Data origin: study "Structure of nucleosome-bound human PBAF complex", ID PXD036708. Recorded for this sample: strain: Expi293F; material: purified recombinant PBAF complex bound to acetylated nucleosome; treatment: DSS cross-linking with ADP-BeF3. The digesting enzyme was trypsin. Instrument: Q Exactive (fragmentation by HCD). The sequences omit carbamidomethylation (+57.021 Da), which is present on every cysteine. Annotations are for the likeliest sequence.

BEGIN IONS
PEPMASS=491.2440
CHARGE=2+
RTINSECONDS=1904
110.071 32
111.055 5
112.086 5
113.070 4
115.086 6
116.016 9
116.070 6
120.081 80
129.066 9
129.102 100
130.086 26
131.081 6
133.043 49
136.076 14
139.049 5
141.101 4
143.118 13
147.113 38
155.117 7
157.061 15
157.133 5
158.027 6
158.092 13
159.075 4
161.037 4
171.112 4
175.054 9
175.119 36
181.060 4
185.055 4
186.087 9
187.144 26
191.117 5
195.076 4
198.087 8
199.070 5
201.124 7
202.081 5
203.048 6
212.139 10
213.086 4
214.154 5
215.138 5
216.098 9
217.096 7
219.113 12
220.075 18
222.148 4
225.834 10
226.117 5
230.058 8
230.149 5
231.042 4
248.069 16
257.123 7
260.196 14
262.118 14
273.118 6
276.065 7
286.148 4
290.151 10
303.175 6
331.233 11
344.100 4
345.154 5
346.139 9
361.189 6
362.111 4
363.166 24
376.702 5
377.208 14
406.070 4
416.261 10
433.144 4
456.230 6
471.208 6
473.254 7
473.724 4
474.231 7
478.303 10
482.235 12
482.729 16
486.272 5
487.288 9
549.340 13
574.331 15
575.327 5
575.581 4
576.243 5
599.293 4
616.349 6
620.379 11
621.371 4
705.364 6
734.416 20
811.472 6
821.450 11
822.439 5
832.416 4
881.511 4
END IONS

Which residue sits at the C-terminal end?
K, lysine.

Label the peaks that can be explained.
120.08 immonium F, 129.10 y1-H2O, 130.09 y1-NH3, 133.04 a1, 147.11 y1, 220.08 a2, 230.06 b2-H2O, 248.07 b2, 257.12 int(NAA), 260.20 y2, 273.12 int(SNA), 290.15 int(AAF), 331.23 y3, 344.10 b3-H2O, 361.19 int(AAFA), 362.11 b3, 433.14 b4, 478.30 y4, 482.24 precursor-H2O²⁺, 482.73 precursor-NH3²⁺, 549.34 y5, 620.38 y6, 734.42 y7, 821.45 y8

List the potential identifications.
CSNAAFALK [0.99]